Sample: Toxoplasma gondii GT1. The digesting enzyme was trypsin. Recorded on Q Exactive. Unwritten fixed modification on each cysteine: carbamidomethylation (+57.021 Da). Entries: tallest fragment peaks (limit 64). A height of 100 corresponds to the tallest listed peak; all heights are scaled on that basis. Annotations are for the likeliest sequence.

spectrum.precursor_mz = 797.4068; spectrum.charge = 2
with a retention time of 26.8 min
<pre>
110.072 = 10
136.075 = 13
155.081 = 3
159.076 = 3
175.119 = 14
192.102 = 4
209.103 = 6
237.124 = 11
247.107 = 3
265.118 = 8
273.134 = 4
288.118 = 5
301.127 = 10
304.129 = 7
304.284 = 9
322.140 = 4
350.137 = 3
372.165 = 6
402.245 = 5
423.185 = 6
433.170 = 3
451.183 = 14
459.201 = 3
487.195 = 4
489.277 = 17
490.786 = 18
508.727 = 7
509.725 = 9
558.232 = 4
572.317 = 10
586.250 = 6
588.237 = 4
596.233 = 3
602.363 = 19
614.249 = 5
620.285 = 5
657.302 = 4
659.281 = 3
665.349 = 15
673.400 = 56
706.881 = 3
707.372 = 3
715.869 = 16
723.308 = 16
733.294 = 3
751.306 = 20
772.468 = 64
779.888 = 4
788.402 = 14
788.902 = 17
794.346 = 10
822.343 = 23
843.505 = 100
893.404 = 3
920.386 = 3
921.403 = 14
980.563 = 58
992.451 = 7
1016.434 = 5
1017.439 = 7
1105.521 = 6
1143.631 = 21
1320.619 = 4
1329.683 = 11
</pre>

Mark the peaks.
y1 = 175.119, y4 = 402.245, y5 = 489.277, y6 = 602.363, y7 = 673.400, y8 = 772.468, y9 = 843.505, y10 = 980.563, y10++ = 490.786, y11 = 1143.631, y11++ = 572.317, y13 = 1329.683, y13++ = 665.349, y14++ = 715.869, b2 = 265.118, b3 = 322.140, b4 = 451.183, b5 = 614.249, b6 = 751.306, b7 = 822.343, b8 = 921.403, b9 = 992.451, b10 = 1105.521, b13 = 1320.619, b2-H2O = 247.107, b3-H2O = 304.129, b4-H2O = 433.170, b5-H2O = 596.233, b6-H2O = 733.294, a2 = 237.124, a4 = 423.185, a5 = 586.250, a6 = 723.308, a7 = 794.346, precursor-H2O++ = 788.402, int TG = 159.076, int HA = 209.103, int YH-CO = 273.134, int TGE = 288.118, int YH = 301.127, int GEY = 350.137, int YHA = 372.165, int GEYH = 487.195, imm H = 110.072, imm Y = 136.075, precursor-H2O++ isotope = 788.902

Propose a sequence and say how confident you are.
{"YTGEYHAVAISGAVR": "99%"}

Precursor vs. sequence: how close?
Computed m/z 797.4046, giving +2.7 ppm error.

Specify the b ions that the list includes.
b2, b3, b4, b5, b6, b7, b8, b9, b10 and b13.

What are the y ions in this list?
y1, y4, y5, y6, y7, y8, y9, y10, y11, y13 and y14.